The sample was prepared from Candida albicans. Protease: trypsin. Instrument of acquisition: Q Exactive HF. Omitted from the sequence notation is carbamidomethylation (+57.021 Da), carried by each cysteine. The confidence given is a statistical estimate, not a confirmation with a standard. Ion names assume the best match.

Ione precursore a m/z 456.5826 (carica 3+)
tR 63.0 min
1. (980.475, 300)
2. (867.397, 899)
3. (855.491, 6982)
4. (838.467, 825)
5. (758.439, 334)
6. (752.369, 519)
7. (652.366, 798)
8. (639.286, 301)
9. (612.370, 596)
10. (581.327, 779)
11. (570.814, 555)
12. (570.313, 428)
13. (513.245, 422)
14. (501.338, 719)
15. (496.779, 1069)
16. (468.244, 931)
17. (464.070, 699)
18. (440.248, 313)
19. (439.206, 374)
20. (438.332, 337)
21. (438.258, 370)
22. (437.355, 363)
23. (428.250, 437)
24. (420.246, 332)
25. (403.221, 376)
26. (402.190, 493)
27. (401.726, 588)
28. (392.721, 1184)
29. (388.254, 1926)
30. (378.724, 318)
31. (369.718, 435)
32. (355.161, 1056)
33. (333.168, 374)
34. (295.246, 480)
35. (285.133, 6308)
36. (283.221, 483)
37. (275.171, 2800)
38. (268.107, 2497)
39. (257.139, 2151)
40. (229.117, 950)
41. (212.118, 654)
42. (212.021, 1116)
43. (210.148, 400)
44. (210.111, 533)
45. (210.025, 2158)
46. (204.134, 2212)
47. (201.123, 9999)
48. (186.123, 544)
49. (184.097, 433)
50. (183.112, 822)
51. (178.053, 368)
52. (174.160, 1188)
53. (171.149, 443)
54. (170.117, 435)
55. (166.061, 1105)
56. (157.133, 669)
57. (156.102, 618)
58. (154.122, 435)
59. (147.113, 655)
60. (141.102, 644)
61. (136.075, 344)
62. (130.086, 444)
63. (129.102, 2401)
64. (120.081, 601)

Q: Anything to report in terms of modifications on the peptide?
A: No modification to report.

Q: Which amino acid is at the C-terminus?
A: Lysine (K).

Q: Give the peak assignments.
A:
147.113 y1
204.134 y2
275.171 y3
388.254 y4
501.338 y5
758.439 y7
855.491 y8
428.250 y8^2
496.779 y9^2
570.313 y10^2
229.117 b2
513.245 b4
867.397 b7
980.475 b8
129.102 y1-H2O
130.086 y1-NH3
186.123 y2-H2O
612.370 y6-NH3
838.467 y8-NH3
201.123 a2
257.139 internal-FH-CO
285.133 internal-FH
355.161 internal-PEQ
468.244 internal-PEQL
581.327 internal-PEQLI
652.366 internal-PEQLIA
120.081 Imm-F
570.814 y10^2 13C

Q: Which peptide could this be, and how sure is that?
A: DLFHPEQLIAGK
Assignment confidence: 99%

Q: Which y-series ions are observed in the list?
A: y1, y2, y3, y4, y5, y7, y8, y9 and y10.

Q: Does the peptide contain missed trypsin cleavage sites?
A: No.

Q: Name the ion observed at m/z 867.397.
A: The peak at m/z 867.397 comes from b7, that is, the first 7 residues (DLFHPEQ), charge 1+.